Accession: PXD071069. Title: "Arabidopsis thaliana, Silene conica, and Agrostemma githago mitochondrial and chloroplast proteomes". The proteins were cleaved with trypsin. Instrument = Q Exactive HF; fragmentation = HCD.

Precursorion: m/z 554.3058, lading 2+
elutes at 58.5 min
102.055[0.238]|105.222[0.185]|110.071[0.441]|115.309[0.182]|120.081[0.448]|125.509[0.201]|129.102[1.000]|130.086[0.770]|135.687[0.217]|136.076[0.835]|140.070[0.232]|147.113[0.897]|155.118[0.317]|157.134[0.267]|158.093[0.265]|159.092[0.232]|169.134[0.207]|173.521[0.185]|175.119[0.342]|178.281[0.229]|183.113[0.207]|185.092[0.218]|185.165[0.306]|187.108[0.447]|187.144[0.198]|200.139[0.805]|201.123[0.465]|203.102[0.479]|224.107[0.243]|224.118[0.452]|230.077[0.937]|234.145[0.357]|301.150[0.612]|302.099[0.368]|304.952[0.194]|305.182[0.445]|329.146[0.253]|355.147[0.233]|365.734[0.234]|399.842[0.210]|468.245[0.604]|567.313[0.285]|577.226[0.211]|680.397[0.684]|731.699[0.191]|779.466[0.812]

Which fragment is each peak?
129.102: y1-H2O, 230.077: b3, 147.113: y1, 136.076: immonium Y, 779.466: y7, 130.086: y1-NH3, 680.397: y6, 301.150: a4, 468.245: y4, 305.182: y3, 234.145: y2, 567.313: y5, 329.146: b4

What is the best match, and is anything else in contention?
GGDVVLVYASK
Estimated probability: 99%
Other candidates: none

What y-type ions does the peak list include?
y1, y2, y3, y4, y5, y6 and y7.